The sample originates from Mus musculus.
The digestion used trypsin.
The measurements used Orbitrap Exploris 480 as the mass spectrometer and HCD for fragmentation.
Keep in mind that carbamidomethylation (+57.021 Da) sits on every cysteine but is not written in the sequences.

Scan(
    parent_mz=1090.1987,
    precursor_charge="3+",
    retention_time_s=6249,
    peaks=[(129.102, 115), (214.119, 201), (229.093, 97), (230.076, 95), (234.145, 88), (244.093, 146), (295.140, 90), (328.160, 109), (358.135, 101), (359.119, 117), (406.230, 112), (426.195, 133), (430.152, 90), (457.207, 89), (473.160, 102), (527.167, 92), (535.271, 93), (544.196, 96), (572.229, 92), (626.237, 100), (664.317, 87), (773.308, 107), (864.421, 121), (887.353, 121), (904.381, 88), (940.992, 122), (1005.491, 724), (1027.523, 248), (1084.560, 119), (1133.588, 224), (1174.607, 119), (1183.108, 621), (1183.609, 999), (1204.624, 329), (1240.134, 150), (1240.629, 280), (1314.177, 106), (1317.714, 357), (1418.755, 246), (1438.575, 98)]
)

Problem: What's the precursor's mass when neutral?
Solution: 3267.574 Da, from (m/z − 1.00728) × 3.

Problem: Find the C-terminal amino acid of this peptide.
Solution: Lysine, written K.

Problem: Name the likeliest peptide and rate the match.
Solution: VNNEDAFNPTISSSTSSVTIAKPMLEETASK (confidence 0.99)

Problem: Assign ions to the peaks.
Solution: 129.102 (y1-H2O); 214.119 (b2); 229.093 (int NN); 234.145 (y2); 244.093 (int NE); 328.160 (b3); 358.135 (int NNE); 359.119 (int NED); 406.230 (y4); 457.207 (b4); 473.160 (int NNED); 535.271 (y5); 572.229 (b5); 626.237 (b6-NH3); 664.317 (y6); 773.308 (b7-NH3); 887.353 (b8-NH3); 904.381 (b8); 1005.491 (y9); 1027.523 (y20^2); 1133.588 (y10); 1174.607 (y23-NH3^2); 1183.108 (y23^2); 1183.609 (y23^2 M+1); 1204.624 (y11); 1240.134 (y24^2); 1240.629 (y24^2 M+1); 1317.714 (y12); 1418.755 (y13)

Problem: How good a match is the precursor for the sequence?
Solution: Against the calculated m/z of 1090.2012, the error is -2.3 ppm.

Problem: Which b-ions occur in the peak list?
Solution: b2, b3, b4, b5 and b8.

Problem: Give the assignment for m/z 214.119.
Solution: Ion: b2. m/z: 214.119. Corresponds to the first 2 residues (VN), charge 1+.

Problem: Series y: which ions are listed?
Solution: y2, y4, y5, y6, y9, y10, y11, y12, y13, y20, y23 and y24.